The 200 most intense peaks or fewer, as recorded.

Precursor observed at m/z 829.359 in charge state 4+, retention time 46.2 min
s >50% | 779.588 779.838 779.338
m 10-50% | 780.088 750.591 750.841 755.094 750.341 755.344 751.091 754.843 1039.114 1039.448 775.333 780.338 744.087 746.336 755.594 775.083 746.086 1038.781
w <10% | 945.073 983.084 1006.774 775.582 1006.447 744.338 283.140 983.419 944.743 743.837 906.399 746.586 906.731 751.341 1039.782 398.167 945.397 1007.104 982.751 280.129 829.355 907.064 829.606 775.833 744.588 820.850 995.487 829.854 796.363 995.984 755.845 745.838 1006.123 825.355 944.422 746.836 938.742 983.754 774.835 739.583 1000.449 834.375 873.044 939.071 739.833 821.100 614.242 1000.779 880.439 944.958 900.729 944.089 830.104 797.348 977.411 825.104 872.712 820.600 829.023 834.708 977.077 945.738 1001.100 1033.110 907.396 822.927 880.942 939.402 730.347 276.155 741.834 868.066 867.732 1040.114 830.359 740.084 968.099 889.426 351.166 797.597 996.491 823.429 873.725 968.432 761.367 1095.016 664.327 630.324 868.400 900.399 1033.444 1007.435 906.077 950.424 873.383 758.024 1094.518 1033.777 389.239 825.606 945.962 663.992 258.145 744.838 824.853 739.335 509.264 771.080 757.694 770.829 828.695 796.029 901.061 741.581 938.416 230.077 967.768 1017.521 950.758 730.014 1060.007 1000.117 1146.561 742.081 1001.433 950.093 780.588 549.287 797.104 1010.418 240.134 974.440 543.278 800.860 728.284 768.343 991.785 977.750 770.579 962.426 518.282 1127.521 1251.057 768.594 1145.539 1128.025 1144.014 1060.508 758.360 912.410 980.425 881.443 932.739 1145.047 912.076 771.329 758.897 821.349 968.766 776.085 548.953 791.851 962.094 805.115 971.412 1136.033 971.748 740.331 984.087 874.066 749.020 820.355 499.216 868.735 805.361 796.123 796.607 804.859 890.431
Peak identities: 276.16 -> y2 | 389.24 -> y3 | 518.28 -> y4 | 761.37 -> y6 | 889.43 -> y7 | 1017.52 -> y8 | 509.26 -> y8 2+ | 1146.56 -> y9 | 630.32 -> y10 2+ | 758.90 -> y12 2+ | 822.93 -> y13 2+ | 548.95 -> y13 3+ | 880.44 -> y14 2+ | 944.96 -> y15 2+ | 995.49 -> y16 2+ | 663.99 -> y16 3+ | 1060.01 -> y17 2+ | 796.36 -> y19 3+ | 1251.06 -> y20 2+ | 834.38 -> y20 3+ | 872.71 -> y21 3+ | 906.40 -> y22 3+ | 944.74 -> y23 3+ | 982.75 -> y24 3+ | 1038.78 -> y26 3+ | 779.34 -> y26 4+ | 258.15 -> y2-H2O | 744.34 -> y6-NH3 | 1094.52 -> y18-H3PO4 2+ | 1145.05 -> y19-H3PO4 2+ | 280.13 -> b3-H2O | 351.17 -> b4-H2O | 804.86 -> p-H3PO4 4+ | 824.85 -> p-H2O 4+ | 825.10 -> p-NH3 4+ | 829.36 -> p 4+ | 549.29 -> y13 3+ isotope | 664.33 -> y16 3+ isotope | 779.59 -> y26 4+ isotope | 779.84 -> y26 4+ 2nd isotope | 780.09 -> y26 4+ 3rd isotope | 805.12 -> p-H3PO4 4+ isotope | 805.36 -> p-H3PO4 4+ 2nd isotope | 823.43 -> y13 2+ isotope | 825.36 -> p-NH3 4+ isotope | 825.61 -> p-NH3 4+ 2nd isotope | 829.61 -> p 4+ isotope | 829.85 -> p 4+ 2nd isotope | 830.10 -> p 4+ 3rd isotope | 834.71 -> y20 3+ isotope | 873.04 -> y21 3+ isotope | 873.38 -> y21 3+ 2nd isotope | 873.73 -> y21 3+ 3rd isotope | 880.94 -> y14 2+ isotope | 881.44 -> y14 2+ 2nd isotope | 890.43 -> y7 isotope | 906.73 -> y22 3+ isotope | 907.06 -> y22 3+ 2nd isotope | 907.40 -> y22 3+ 3rd isotope | 945.07 -> y23 3+ isotope | 983.08 -> y24 3+ isotope | 983.42 -> y24 3+ 2nd isotope | 983.75 -> y24 3+ 3rd isotope | 995.98 -> y16 2+ isotope | 996.49 -> y16 2+ 2nd isotope | 1039.11 -> y26 3+ isotope | 1039.45 -> y26 3+ 2nd isotope | 1039.78 -> y26 3+ 3rd isotope | 1060.51 -> y17 2+ isotope | 1095.02 -> y18-H3PO4 2+ isotope | 1145.54 -> y19-H3PO4 2+ isotope
Assignment: EAPANDTDNTS[Phospho]ETEDQKELEKQNEEIEK
Reliability: fairly high
Also possible: EAPANDTDNT[Phospho]SETEDQKELEKQNEEIEK (very low)
Mods: phosphorylation on S11 | Elemental formula: C130H209N36O63P | Calculated mass: 3313.3995 Da | Backbone bonds with an ion: 21 of 27 | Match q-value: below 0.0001 | Residues the ladder does not order: E1-A2, P3-A4, T10-S11, K17-E18, N23-E24, E27-K28

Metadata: This sample is of Arabidopsis thaliana origin. Sample conditions: strain: Col-0; genotype: wild type; material: shoot; treatment: abscisic acid (ABA); dose: 50 µM; time: 90 min; extract: phosphopeptide enrichment (HAMMOC). The proteins had been digested by trypsin. Spectra were acquired by HCD fragmentation; the instrument was Q Exactive.